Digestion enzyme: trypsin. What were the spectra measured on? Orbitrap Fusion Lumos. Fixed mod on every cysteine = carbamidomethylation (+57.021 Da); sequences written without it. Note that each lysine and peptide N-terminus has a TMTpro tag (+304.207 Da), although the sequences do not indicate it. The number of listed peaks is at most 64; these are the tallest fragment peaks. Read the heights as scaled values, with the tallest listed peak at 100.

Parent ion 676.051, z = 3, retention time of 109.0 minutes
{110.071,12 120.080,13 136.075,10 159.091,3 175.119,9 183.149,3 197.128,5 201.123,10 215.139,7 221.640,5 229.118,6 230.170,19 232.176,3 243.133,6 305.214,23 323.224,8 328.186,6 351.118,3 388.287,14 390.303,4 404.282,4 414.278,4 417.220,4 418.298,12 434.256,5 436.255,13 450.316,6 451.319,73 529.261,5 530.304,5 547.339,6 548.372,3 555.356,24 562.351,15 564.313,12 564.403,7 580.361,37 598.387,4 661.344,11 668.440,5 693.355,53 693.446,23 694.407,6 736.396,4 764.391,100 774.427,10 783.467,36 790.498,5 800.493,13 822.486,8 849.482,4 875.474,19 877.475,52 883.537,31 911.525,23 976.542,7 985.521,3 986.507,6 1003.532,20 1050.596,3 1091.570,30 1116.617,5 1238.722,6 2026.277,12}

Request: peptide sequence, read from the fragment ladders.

Neutral precursor mass: 2025.131 Da, from m/z 676.051 at charge 3+.

y series | from C-terminus | start H2O + H+ (19.018):
y1 451.319: +432.301 = K(+304.21)
y2 580.361: +129.042 = E
y3 693.446: +113.085 = L/I
y4 822.486: +129.040 = E
y6 1050.596: +228.110 = a gap, perhaps D + L/I, or E + V, or M + P
Step from the final y ion to the whole peptide (MH+): 975.54 = an open gap

b series, read from the N-terminus, beginning at a proton (1.007):
b1 436.255: +435.248 = M with the terminal +304.21
b2 564.313: +128.058 = Q
b3 693.355: +129.042 = E
b4 764.391: +71.036 = A
b5 877.475: +113.084 = L/I
b6 976.542: +99.067 = V
b7 1091.570: +115.028 = D

b 1091.570 plus y 822.486 differs from the neutral mass plus two protons by 113.09 = L/I

Match: MQEALVDLELEK, calculated mass 2025.131 Da. The steps do not tell L from I, so the letters chosen there are not shown by the ladders.

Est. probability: 0.99
Interpreted peaks: internal DL-CO (201.12); internal LE-CO (215.14); internal DL (229.12); internal LE (243.13); cleaved tag (305.21); internal LVD (328.19); b1 (436.26); y1 (451.32); y2-H2O (562.35); b2 (564.31); y2 (580.36); b3 (693.36); y3 (693.45); a4 (736.40); b4 (764.39); y4 (822.49); a5 (849.48); b5 (877.48); b6 (976.54); y6 (1050.60); b7 (1091.57)